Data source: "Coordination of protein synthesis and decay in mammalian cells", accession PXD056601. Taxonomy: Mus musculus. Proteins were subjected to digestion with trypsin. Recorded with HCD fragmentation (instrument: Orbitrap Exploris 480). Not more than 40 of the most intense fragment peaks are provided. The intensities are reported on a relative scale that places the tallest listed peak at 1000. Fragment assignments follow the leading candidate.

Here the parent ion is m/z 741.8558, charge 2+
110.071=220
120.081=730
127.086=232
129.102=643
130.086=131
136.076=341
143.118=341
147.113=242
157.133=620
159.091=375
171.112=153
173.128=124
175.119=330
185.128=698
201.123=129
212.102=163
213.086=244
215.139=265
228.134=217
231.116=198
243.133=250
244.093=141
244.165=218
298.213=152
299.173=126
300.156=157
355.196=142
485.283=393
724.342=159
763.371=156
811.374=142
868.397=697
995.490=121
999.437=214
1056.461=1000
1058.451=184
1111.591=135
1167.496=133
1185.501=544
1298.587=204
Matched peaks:
mz,ion
120.081,immonium F
157.133,a2
175.119,y1
185.128,b2
215.139,internal LE-CO
243.133,internal LE
298.213,b3
300.156,internal LEG
724.342,y5
811.374,y6
868.397,y7
999.437,y8
1056.461,y9
1167.496,y10-H2O
1185.501,y10
1298.587,y11
First choice: ALLEGMGSC[Carbamidomethyl]LFER - near certain
Modifications: carbamidomethylation on C9 | Chemical formula: C63H103N17O20S2 | Calculated mass: 1481.7007 Da | Precursor error: -2.4 ppm | Share of listed intensity explained: 54% | Backbone bonds with an ion: 8 of 12 | From protein: Disintegrin and metalloproteinase domain-containing protein 15 (Adam15, O88839) | Precursor neutral mass: 1481.697 Da | Stretches of unproven order: A1-L2, C9-E12